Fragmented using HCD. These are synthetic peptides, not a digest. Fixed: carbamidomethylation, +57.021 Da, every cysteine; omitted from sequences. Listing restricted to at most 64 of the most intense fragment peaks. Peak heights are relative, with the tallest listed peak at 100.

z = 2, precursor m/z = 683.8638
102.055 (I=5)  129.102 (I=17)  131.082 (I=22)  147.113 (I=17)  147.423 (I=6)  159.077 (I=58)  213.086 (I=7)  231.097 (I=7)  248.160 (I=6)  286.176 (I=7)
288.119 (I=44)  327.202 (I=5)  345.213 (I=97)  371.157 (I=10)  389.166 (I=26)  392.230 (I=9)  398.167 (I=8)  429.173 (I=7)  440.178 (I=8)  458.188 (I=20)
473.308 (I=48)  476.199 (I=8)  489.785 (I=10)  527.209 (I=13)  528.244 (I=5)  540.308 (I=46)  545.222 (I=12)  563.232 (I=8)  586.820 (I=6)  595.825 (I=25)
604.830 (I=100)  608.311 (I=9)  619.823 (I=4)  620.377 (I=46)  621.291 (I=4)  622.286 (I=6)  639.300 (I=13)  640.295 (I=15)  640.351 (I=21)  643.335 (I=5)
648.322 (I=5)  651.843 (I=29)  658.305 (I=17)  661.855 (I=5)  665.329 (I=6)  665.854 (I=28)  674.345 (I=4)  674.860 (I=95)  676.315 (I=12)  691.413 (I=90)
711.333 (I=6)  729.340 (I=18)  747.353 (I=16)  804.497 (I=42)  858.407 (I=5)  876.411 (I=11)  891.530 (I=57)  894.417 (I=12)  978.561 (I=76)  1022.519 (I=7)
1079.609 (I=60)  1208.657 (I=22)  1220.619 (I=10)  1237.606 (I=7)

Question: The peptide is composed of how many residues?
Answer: Peptide length = 13 residues.

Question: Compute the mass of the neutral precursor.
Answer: 1365.713 Da [(m/z − 1.00728) × 2].

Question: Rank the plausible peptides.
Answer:
1. SAETSSLAFKPTK: very high, 99%

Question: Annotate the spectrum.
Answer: y1 147.113, y2 248.160, y3 345.213, y4 473.308, y5 620.377, y6 691.413, y7 804.497, y8 891.530, y9 978.561, y9²⁺ 489.785, y10 1079.609, y10²⁺ 540.308, y11 1208.657, y11²⁺ 604.830, y12²⁺ 640.351, b2 159.077, b3 288.119, b4 389.166, b5 476.199, b6 563.232, b7 676.315, b8 747.353, b9 894.417, b10 1022.519, b12 1220.619, y1-H2O 129.102, y3-H2O 327.202, y11-H2O²⁺ 595.825, b4-H2O 371.157, b5-H2O 458.188, b6-H2O 545.222, b7-H2O 658.305, b8-H2O 729.340, b9-H2O 876.411, a2 131.082, a7 648.322, precursor-H2O²⁺ 674.860, internal ET-H2O 213.086, internal ET 231.097, imm(E) 102.055

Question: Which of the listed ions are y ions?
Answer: y1, y2, y3, y4, y5, y6, y7, y8, y9, y10, y11 and y12.

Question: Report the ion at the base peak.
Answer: The m/z 604.830 peak is y11²⁺, meaning the last 11 residues (ETSSLAFKPTK), charge 2+.

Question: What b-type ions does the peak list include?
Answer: b2, b3, b4, b5, b6, b7, b8, b9, b10 and b12.

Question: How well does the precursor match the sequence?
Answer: From the calculated m/z, 683.8643, an error of -0.7 ppm follows.